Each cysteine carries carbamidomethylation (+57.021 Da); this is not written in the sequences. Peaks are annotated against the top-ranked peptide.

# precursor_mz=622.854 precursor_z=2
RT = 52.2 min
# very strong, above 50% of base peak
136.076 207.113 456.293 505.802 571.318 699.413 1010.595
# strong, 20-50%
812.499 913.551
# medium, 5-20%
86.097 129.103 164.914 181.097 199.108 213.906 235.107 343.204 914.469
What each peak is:
- 343.204: y3 +APR
- 456.293: y4 +L
- 571.318: y5 +D
- 699.413: y6 +K
- 812.499: y7 +I
- 913.551: y8 +T
- 1010.595: y9 +P
- 505.802: y9^2
- 235.107: b2 +YA
- 207.113: a2
- 181.097: internal PT-H2O
- 199.108: internal PT
- 86.097: Imm-L/I
- 136.076: Imm-Y
Assignment: YAPTIKDLAPR
Confidence: 99%
Competing matches: none close
Elemental formula: C57H93N15O16; Explained intensity: 91%; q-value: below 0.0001; Measured neutral mass: 1243.693 Da

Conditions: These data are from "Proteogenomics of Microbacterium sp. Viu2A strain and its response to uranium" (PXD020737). Material from Microbacterium sp. was analysed. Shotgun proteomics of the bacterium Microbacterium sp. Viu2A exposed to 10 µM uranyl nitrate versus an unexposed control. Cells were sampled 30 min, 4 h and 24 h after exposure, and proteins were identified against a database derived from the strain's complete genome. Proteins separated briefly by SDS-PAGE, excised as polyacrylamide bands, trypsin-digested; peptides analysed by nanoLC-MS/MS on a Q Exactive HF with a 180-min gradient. Conditions of this sample: strain: Viu2A. The protein sample was treated with trypsin for digestion. Tandem mass spectra were obtained on Q Exactive HF.